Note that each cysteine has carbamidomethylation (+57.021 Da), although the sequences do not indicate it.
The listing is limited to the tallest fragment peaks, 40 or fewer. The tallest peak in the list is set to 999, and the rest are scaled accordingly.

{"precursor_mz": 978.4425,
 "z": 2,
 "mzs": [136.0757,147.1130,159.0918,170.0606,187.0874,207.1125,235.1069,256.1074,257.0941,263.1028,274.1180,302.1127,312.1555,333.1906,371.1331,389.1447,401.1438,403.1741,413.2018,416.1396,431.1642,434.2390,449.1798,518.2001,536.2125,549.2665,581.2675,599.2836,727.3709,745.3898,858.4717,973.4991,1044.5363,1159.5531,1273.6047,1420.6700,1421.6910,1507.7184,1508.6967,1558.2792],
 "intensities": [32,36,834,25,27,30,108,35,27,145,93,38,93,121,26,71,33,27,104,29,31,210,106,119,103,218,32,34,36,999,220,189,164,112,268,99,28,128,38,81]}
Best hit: FDWSFNDADLPVDTWK
Est. probability: 0.99
Mass error: -1.7 ppm | Share of listed intensity explained: 92% | Bonds covered: 13 of 15 | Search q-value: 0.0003 | Protein: Mitogen-activated protein kinase (BJF96_g158, A0A2J8FKF6) | Protein positions: 315-330 | Taxon: Verticillium dahliae | Observed mass: 1954.870 Da
Fragment annotation: 147.11 (y1); 159.09 (imm(W)); 235.11 (a2); 256.11 (internal-WS-H2O); 263.10 (b2); 274.12 (internal-WS); 302.11 (internal-DW); 312.16 (internal-PVD); 333.19 (y2); 371.13 (internal-DWS-H2O); 389.14 (internal-DWS); 413.20 (internal-PVDT); 416.14 (internal-NDAD); 434.24 (y3); 449.18 (b3); 518.20 (b4-H2O); 536.21 (b4); 549.27 (y4); 599.28 (internal-PVDTW); 727.37 (y6-H2O); 745.39 (y6); 858.47 (y7); 973.50 (y8); 1044.54 (y9); 1159.55 (y10); 1273.60 (y11); 1420.67 (y12); 1507.72 (y13)

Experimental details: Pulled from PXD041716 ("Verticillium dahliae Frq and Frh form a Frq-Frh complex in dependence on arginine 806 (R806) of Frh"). The specimen is from Verticillium dahliae JR2. enzyme=trypsin. The spectra were recorded on Q Exactive HF. The software merged each recognised isotope cluster into one peak at charge 1.